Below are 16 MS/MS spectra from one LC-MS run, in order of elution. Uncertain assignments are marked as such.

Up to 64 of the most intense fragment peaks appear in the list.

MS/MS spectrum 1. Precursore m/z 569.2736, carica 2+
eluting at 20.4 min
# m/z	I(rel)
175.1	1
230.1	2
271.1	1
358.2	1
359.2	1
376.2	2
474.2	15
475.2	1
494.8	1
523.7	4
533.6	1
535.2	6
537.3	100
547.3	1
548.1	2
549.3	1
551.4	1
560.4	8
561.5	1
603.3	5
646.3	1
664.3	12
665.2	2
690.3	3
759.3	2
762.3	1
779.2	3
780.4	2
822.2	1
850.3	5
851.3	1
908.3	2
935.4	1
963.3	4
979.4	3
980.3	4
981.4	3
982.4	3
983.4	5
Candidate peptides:
1. [TMT6plex]-EDESC[Carbamidomethyl]LR (99%)
Error: -0.7 ppm | Bonds covered: 6 of 6 | Measured neutral mass: 1136.533 Da
Labelled peaks: y1 = 175.1, b2 = 474.2, b2 M+1 = 475.2, y4 = 535.2, parent-H2O++ = 560.4, b3 = 603.3, y5 = 664.3, y5 M+1 = 665.2, b4 = 690.3, y6 = 779.2, y6 M+1 = 780.4, b5 = 850.3, b5 M+1 = 851.3, b6 = 963.3

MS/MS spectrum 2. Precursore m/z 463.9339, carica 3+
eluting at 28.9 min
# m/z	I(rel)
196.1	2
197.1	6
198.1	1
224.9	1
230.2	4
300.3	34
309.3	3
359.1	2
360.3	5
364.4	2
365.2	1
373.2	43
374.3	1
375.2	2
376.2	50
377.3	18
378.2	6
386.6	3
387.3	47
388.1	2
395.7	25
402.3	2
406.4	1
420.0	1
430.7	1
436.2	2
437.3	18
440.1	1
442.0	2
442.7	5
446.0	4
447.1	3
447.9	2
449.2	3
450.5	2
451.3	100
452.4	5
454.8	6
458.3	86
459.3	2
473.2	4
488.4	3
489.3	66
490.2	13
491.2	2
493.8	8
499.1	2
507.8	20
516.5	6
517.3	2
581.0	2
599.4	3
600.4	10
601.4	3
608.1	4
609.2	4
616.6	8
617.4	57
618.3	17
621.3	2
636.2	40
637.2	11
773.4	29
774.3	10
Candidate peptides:
1. [TMT6plex]-ENYHQIK[TMT6plex] (90%)
2. [Acetyl]-M[Oxidation]WLQQRLK[TMT6plex] (5%)
Error: -1.4 ppm | Bonds covered: 5 of 6 | Measured neutral mass: 1388.780 Da
Labelled peaks for the first candidate: y3++ = 309.3, y1 = 376.2, y1 M+1 = 377.3, b4++ = 387.3, b5++ = 451.3, b2 = 473.2, y2 = 489.3, y2 M+1 = 490.2, b6++ = 507.8, y3-H2O = 599.4, y3-NH3 = 600.4, y3-NH3 M+1 = 601.4, y3 = 617.4, b3 = 636.2, b3 M+1 = 637.2, b4 = 773.4, b4 M+1 = 774.3

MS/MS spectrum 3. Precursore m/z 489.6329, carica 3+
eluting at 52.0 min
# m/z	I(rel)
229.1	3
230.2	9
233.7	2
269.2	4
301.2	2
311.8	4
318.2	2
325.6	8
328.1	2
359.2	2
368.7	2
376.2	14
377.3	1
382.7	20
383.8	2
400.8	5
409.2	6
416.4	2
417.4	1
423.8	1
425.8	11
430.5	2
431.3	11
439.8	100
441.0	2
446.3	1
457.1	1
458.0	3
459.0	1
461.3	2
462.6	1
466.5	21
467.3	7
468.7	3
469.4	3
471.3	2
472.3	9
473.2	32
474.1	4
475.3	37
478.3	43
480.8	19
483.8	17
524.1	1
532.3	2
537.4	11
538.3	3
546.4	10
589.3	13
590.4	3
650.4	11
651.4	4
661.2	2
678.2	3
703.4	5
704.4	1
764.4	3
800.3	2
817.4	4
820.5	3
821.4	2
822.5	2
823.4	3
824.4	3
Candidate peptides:
1. [TMT6plex]-VHALNNVNK[TMT6plex] (99%)
Error: -0.2 ppm | Bonds covered: 5 of 8 | Measured neutral mass: 1465.877 Da
Labelled peaks: b3++ = 269.2, b4++ = 325.6, y1 = 376.2, y1 M+1 = 377.3, b5++ = 382.7, y5++ = 409.2, b6++ = 439.8, y2-H2O = 472.3, b7-NH3++ or b7-H2O++ = 480.8, parent-H2O+++ = 483.8, b8-H2O++ or b3 = 537.4, b8++ = 546.4, y3 = 589.3, y3 M+1 = 590.4, b4 = 650.4, b4 M+1 = 651.4, y4 = 703.4, y4 M+1 = 704.4, b5 = 764.4, y5 = 817.4

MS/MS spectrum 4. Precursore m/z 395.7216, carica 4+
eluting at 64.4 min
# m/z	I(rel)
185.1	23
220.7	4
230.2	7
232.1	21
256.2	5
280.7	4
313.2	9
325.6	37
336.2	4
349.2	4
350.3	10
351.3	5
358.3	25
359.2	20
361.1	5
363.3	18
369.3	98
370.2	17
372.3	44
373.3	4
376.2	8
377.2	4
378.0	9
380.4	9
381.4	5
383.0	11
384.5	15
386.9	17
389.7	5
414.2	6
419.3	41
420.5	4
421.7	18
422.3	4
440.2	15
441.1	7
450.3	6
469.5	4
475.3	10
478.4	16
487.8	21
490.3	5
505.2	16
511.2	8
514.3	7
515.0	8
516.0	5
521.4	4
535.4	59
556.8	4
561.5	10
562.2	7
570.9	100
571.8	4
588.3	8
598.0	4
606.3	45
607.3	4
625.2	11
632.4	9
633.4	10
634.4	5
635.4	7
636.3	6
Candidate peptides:
1. [TMT6plex]-AGFTHVLNAAHGR (99%)
Error: -0.6 ppm | Bonds covered: 10 of 12 | Measured neutral mass: 1578.857 Da
Labelled peaks: y2 = 232.1, y6++ = 313.2, y9+++ = 325.6, b2 = 358.3, y3 = 369.3, y3 M+1 = 370.2, b5++ = 372.3, y8++ = 419.3, b6++ = 421.7, y4 = 440.2, b7++ = 478.4, y9++ = 487.8, b3 = 505.2, y5 = 511.2, b8++ = 535.4, b9++ = 570.9, b4-H2O = 588.3, b4 or b10++ = 606.3, y6 = 625.2

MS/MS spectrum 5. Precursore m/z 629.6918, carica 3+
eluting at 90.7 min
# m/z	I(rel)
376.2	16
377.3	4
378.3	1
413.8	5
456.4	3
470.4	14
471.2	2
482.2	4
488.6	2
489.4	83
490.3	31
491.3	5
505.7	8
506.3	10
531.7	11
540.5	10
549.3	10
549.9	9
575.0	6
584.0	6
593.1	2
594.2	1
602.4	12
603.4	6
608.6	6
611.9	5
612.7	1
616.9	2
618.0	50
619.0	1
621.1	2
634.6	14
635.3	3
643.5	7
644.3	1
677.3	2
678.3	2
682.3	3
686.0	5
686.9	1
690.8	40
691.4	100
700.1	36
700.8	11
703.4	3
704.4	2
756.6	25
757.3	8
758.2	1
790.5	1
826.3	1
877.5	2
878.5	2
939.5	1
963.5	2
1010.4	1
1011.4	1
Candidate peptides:
1. [TMT6plex]-HEDTNLASSTIIK[TMT6plex] (99%)
Error: +1.1 ppm | Bonds covered: 8 of 12 | Measured neutral mass: 1886.054 Da
Labelled peaks: y1 = 376.2, y1 M+1 = 377.3, b5++ = 413.8, b6++ = 470.4, y2 = 489.4, y2 M+1 = 490.3, b7++ = 505.7, y8++ = 531.7, b8-H2O++ = 540.5, b8++ = 549.3, y3 = 602.4, y3 M+1 = 603.4, b10-H2O++ = 634.6, b10++ = 643.5, b11-H2O++ = 690.8, b11++ = 700.1, y4 = 703.4, y4 M+1 = 704.4, b12++ = 756.6, y6 = 877.5, y6 M+1 = 878.5

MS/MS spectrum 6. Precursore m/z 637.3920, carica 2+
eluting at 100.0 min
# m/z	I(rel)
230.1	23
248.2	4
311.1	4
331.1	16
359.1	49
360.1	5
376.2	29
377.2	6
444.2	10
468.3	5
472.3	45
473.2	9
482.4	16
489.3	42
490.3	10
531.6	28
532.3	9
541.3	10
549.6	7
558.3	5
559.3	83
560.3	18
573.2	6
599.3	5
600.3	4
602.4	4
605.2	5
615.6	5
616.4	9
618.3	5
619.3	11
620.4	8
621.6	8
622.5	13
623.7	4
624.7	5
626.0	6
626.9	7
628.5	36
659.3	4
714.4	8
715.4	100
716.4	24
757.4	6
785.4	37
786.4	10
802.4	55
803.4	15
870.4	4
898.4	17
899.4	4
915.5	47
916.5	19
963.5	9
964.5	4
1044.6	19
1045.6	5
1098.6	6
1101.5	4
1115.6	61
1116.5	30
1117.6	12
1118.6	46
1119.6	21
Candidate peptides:
1. [TMT6plex]-ELSPELK[TMT6plex] (98%)
Error: -0.0 ppm | Bonds covered: 6 of 6 | Measured neutral mass: 1272.769 Da
Labelled peaks: a1 = 331.1, b1 = 359.1, b1 M+1 = 360.1, y1 = 376.2, y1 M+1 = 377.2, a2 = 444.2, b2 = 472.3, b2 M+1 = 473.2, y2 = 489.3, y2 M+1 = 490.3, b3-H2O = 541.3, b3 = 559.3, b3 M+1 = 560.3, y3 = 618.3, parent-H2O++ = 628.5, y4 = 715.4, y4 M+1 = 716.4, a5 = 757.4, b5 = 785.4, b5 M+1 = 786.4, y5 = 802.4, y5 M+1 = 803.4, a6 = 870.4, b6 = 898.4, b6 M+1 = 899.4, y6 = 915.5, y6 M+1 = 916.5

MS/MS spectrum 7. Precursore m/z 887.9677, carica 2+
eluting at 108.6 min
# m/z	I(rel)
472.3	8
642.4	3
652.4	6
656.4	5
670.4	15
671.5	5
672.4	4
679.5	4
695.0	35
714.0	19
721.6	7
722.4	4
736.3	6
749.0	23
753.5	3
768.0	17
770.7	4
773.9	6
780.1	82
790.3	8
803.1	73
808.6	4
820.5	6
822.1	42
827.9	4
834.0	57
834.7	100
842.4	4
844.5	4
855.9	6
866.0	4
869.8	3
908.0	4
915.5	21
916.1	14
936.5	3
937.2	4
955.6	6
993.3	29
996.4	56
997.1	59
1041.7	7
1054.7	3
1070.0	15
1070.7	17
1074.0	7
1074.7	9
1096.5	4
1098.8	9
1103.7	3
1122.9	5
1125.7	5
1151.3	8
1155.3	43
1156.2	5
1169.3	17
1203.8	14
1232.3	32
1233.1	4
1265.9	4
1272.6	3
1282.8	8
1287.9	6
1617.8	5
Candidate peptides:
1. [TMT6plex]-GSESMVFETTTK[TMT6plex] (90%)
Error: -0.9 ppm | Bonds covered: 5 of 11 | Measured neutral mass: 1773.921 Da
Labelled peaks: y4 = 679.5, y5 = 808.6, b6 = 820.5, y6 = 955.6, y7 = 1054.7, b8 = 1096.5, y9 = 1272.6

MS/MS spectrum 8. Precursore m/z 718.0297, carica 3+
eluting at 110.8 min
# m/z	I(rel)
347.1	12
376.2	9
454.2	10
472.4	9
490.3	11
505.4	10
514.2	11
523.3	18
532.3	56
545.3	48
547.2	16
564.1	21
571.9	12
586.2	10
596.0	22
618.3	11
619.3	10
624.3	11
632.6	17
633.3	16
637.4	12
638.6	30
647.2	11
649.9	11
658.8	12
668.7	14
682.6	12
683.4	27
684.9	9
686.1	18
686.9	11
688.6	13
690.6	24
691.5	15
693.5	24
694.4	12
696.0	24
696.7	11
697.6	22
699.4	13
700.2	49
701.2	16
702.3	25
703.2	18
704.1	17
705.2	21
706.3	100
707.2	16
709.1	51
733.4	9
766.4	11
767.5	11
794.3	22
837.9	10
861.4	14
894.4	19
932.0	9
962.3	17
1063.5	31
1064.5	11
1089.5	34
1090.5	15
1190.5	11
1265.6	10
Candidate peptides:
1. [TMT6plex]-DIQM[Oxidation]TQTPSSLSASLGDR (90%)
Error: -0.4 ppm | Bonds covered: 10 of 17 | Measured neutral mass: 2151.067 Da
Labelled peaks: y3 = 347.1, b7++ = 532.3, y11++ = 545.3, y5 = 547.2, b3 = 586.2, y12++ = 596.0, y6 = 618.3, b9++ = 624.3, y7 = 705.2, b4 = 733.4, b16++ = 932.0, b6 = 962.3, b7 = 1063.5, b7 M+1 = 1064.5, y11 = 1089.5, y11 M+1 = 1090.5, y12 = 1190.5

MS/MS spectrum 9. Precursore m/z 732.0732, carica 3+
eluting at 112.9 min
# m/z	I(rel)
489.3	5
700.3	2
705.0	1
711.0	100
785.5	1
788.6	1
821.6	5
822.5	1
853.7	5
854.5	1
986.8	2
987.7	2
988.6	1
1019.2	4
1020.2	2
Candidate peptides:
1. [TMT6plex]-GFTM[Oxidation]QQAAGLRPSDLK[TMT6plex] (60%)
Measured neutral mass: 2193.198 Da
Labelled peaks: y2 = 489.3, y13-H2O++ = 821.6, b14++ = 853.7

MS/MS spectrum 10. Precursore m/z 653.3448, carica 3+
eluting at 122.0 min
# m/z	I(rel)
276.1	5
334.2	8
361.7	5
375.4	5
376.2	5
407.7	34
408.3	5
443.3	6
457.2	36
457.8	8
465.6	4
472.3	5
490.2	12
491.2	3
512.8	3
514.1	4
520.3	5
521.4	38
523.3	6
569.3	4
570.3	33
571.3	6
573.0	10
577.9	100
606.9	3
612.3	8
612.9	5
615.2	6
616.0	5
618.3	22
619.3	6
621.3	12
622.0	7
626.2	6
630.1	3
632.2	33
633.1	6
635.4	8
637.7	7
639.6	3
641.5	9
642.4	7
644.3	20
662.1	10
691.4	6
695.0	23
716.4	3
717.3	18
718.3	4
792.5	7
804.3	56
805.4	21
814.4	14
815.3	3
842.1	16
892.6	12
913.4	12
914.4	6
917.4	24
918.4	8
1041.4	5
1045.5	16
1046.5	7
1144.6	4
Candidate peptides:
1. [TMT6plex]-EPNPM[Oxidation]VQLSVQDVTR (99%)
Error: -0.8 ppm | Bonds covered: 10 of 14 | Measured neutral mass: 1957.013 Da
Labelled peaks: y2 = 276.1, b5++ = 407.7, b6++ = 457.2, y4-H2O = 472.3, y4 = 490.2, y4 M+1 = 491.2, b7++ = 521.4, y9++ = 523.3, b3 = 570.3, b3 M+1 = 571.3, y10++ = 573.0, b8++ = 577.9, b9-H2O++ = 612.3, y5 = 618.3, y5 M+1 = 619.3, b9++ = 621.3, b10-H2O++ = 662.1, y12++ = 695.0, y6 = 717.3, y6 M+1 = 718.3, y7 = 804.3, y7 M+1 = 805.4, b5 = 814.4, b5 M+1 = 815.3, b13++ = 842.1, b14++ = 892.6, b6 = 913.4, b6 M+1 = 914.4, y8 = 917.4, y8 M+1 = 918.4, b7 = 1041.4, y9 = 1045.5, y9 M+1 = 1046.5, y10 = 1144.6

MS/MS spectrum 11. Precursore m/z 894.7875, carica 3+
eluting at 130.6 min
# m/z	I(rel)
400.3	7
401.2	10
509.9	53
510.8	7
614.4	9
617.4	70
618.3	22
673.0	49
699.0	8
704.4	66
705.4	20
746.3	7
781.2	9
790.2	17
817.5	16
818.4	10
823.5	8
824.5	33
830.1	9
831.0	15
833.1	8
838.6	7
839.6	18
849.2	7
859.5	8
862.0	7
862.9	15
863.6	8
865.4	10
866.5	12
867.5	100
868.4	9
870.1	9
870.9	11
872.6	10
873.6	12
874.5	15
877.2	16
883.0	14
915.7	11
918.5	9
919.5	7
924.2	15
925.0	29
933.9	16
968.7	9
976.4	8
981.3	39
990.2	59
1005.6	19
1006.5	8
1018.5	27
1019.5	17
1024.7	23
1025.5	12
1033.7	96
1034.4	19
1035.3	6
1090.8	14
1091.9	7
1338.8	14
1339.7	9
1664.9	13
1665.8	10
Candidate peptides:
1. [TMT6plex]-IRDC[Carbamidomethyl]EDPNDFSVSTLSPSGK[TMT6plex] (99%)
Error: +1.3 ppm | Bonds covered: 10 of 19 | Measured neutral mass: 2681.341 Da
Labelled peaks: b6++ = 509.9, b3 = 614.4, y4 = 617.4, y4 M+1 = 618.3, b9++ = 673.0, y5 = 704.4, y5 M+1 = 705.4, b10++ = 746.3, b11++ = 790.2, y6 = 817.5, y6 M+1 = 818.4, y14++ = 833.1, b12++ = 839.6, b13++ = 883.0, y7 = 918.5, b14++ = 933.9, b15++ = 990.2, y8 = 1005.6, y8 M+1 = 1006.5, b6 = 1018.5, b6 M+1 = 1019.5, b16-H2O++ = 1024.7, b16++ = 1033.7, y11 = 1338.8, y11 M+1 = 1339.7, y14 = 1664.9, y14 M+1 = 1665.8

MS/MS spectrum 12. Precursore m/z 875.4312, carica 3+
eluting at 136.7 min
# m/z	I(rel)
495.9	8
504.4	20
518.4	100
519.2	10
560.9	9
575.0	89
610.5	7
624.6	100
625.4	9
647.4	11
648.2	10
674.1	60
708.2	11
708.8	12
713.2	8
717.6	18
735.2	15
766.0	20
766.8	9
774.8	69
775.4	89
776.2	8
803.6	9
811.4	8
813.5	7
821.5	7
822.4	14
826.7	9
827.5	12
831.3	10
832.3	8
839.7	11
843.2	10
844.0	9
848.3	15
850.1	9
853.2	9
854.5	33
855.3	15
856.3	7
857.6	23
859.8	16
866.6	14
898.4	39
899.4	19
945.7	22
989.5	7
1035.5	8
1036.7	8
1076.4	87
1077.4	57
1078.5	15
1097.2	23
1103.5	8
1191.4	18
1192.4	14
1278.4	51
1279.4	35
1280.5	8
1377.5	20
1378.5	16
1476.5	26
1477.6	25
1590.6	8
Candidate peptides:
1. [TMT6plex]-LQELNAHIVVSDPEDSTDC[Carbamidomethyl]PR (99%)
Error: -1.3 ppm | Bonds covered: 12 of 20 | Measured neutral mass: 2623.272 Da
Labelled peaks: b7++ = 518.4, b8++ = 575.0, b9++ = 624.6, y5 = 648.2, b10++ = 674.1, b11-NH3++ or b11-H2O++ = 708.8, b11++ = 717.6, y6 = 735.2, b12-H2O++ = 766.0, b12++ = 775.4, b5 = 827.5, y7 = 850.1, b6 = 898.4, b15++ = 945.7, b7 = 1035.5, y9 = 1076.4, b18++ = 1097.2, y10 = 1191.4, y10 M+1 = 1192.4, y11 = 1278.4, y11 M+1 = 1279.4, y12 = 1377.5, y12 M+1 = 1378.5, y13 = 1476.5, y13 M+1 = 1477.6

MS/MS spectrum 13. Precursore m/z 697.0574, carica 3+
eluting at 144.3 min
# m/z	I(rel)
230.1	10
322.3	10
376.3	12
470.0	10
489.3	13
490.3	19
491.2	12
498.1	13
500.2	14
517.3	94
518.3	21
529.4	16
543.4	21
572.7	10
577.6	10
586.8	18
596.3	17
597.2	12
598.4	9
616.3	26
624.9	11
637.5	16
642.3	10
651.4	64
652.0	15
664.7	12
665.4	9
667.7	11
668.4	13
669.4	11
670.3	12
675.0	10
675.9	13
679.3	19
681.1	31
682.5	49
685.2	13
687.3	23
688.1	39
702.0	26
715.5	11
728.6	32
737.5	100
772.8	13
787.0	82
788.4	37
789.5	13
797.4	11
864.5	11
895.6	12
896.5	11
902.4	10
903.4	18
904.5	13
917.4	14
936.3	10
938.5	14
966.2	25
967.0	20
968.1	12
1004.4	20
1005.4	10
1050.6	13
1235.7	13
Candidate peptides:
1. [TMT6plex]-VRLPSVGFSETAVPGSTR (90%)
Error: -1.3 ppm | Bonds covered: 7 of 17 | Measured neutral mass: 2088.150 Da
Labelled peaks: b7++ = 470.0, y5-NH3 = 500.2, y5 = 517.3, y5 M+1 = 518.3, b8++ = 543.4, b9++ = 586.8, y6 = 616.3, b10-H2O++ = 642.3, b10++ = 651.4, y7-NH3 = 670.3, y7 = 687.3, b11++ = 702.0, b12-H2O++ = 728.6, b12++ = 737.5, b13++ = 787.0, y8 = 788.4, y8 M+1 = 789.5, y9 = 917.4, b7 = 938.5, y10 = 1004.4, y10 M+1 = 1005.4

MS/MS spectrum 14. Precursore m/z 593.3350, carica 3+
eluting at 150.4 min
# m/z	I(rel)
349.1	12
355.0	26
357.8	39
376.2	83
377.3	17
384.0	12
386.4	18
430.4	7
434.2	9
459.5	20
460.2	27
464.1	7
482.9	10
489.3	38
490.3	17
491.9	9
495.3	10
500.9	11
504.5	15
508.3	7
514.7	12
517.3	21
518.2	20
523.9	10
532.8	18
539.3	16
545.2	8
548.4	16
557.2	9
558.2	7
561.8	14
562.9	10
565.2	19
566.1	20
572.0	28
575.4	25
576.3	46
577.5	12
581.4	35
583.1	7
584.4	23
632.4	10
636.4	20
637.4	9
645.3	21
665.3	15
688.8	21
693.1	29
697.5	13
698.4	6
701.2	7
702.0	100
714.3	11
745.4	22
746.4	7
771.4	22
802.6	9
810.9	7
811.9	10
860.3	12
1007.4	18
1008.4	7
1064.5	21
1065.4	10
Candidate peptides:
1. [TMT6plex]-GFPTIDM[Oxidation]GPQLK[TMT6plex] (99%)
Error: -1.0 ppm | Bonds covered: 9 of 11 | Measured neutral mass: 1776.983 Da
Labelled peaks: y4++ = 357.8, y1 = 376.2, y1 M+1 = 377.3, y5++ = 386.4, b2 = 434.2, y6++ = 460.2, y2 = 489.3, b7-H2O++ = 495.3, y7-H2O++ = 508.3, y7++ = 517.3, b8-H2O++ = 523.9, b8++ = 532.8, b9++ = 581.4, b4 = 632.4, b10-H2O++ = 636.4, b10++ = 645.3, b11++ = 702.0, y4 = 714.3, b5 = 745.4, y5 = 771.4, b6 = 860.3, b7 = 1007.4, b7 M+1 = 1008.4, b8 = 1064.5, b8 M+1 = 1065.4

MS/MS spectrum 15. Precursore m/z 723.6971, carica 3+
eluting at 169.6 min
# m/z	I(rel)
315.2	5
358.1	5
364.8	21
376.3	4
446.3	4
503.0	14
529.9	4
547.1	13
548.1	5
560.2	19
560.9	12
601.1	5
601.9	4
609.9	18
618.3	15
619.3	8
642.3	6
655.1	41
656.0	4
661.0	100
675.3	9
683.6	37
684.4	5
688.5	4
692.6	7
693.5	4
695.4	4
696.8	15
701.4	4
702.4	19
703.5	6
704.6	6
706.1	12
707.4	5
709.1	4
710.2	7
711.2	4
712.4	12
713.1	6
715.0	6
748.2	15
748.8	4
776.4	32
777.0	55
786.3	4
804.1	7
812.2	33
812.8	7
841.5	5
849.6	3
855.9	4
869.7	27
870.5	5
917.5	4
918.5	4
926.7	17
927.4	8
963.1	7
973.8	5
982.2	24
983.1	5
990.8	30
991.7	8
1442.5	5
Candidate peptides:
1. [Acetyl]-M[Oxidation]QNDAGEFVDLYVPRK[TMT6plex] (99%)
Error: -3.7 ppm | Bonds covered: 14 of 15 | Measured neutral mass: 2168.069 Da
Labelled peaks: y3++ = 315.2, y4++ = 364.8, y1 = 376.3, y5++ = 446.3, y6++ = 503.0, b4 = 547.1, b4 M+1 = 548.1, y7++ = 560.2, y8++ = 609.9, b5 = 618.3, y15+++ = 661.0, b6 = 675.3, y9++ = 683.6, b12-H2O++ = 712.4, y10++ = 748.2, y11++ = 776.4, b7-H2O = 786.3, b7 = 804.1, y12++ = 812.2, y13++ = 869.7, y14++ = 926.7, y15++ = 990.8

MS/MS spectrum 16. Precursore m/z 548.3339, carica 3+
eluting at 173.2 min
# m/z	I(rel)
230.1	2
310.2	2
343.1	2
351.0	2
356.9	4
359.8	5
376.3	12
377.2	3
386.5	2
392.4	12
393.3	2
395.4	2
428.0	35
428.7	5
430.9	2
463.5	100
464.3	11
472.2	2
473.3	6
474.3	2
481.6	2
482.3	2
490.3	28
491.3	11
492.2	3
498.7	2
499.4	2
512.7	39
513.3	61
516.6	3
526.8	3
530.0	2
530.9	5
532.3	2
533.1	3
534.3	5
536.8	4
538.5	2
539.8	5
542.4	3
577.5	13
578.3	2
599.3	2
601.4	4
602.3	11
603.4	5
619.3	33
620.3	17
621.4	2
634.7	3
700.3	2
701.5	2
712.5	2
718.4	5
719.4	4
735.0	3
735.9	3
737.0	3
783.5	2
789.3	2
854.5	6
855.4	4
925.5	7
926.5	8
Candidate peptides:
1. [TMT6plex]-LQQIAAAVENK[TMT6plex] (99%)
Error: -1.3 ppm | Bonds covered: 8 of 10 | Measured neutral mass: 1641.980 Da
Labelled peaks: y1 = 376.3, y1 M+1 = 377.2, b5++ = 392.4, y5++ = 395.4, b6++ = 428.0, b7++ = 463.5, y2-H2O = 472.2, y2-NH3 = 473.3, y2-NH3 M+1 = 474.3, y2 = 490.3, y2 M+1 = 491.3, b8++ = 512.7, b9++ = 577.5, b3 = 599.3, y3-NH3 = 602.3, y3-NH3 M+1 = 603.4, y3 = 619.3, y3 M+1 = 620.3, b4 = 712.5, y4 = 718.4, b5 = 783.5, b6 = 854.5, b6 M+1 = 855.4, b7 = 925.5

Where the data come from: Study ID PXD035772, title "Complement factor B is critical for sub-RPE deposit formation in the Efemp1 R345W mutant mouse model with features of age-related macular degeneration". The sample under study is from Mus musculus. Protein cleavage by trypsin. Instrument: Orbitrap Fusion Lumos; fragmentation: CID. MS2 resolution: low (0.5 m/z tolerance).